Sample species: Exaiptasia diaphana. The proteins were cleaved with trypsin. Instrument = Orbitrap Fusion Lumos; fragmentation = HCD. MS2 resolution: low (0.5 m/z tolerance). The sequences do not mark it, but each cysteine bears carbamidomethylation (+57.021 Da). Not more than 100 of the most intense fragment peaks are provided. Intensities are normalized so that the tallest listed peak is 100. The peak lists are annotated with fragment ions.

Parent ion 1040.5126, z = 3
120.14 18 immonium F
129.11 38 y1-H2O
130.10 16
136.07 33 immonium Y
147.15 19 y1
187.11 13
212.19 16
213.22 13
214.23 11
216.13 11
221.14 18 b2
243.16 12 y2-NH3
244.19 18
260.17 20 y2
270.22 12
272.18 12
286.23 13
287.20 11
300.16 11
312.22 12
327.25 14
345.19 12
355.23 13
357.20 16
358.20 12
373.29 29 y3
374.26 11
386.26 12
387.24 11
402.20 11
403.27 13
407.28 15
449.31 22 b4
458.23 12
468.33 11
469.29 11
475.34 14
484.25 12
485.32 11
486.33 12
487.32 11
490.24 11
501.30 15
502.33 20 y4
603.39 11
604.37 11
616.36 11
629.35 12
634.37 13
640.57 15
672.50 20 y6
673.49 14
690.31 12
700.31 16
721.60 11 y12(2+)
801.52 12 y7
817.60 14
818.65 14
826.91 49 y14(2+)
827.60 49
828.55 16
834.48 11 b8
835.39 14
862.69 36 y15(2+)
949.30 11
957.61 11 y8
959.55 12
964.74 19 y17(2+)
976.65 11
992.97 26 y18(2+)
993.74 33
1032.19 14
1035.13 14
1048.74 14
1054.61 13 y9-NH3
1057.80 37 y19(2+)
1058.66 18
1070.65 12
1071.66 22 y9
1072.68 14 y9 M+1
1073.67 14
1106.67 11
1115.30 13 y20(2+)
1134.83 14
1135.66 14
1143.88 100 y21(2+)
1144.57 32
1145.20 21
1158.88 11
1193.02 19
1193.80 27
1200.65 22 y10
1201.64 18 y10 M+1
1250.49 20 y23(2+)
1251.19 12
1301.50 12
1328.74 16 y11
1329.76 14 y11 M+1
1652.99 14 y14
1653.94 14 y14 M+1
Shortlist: {"YGIDATNVGDEGGFAPNIQENREGLELLK": "secure, 99%"}
Calculated mass: 3118.5207 Da; Precursor mass error: -1.5 ppm; Explained intensity: 43%; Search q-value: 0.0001; Order not shown by the fragments: Y1-G2, I3-D4, A5-T6, N7-V8, G13-F14, P16-N17, G24-L25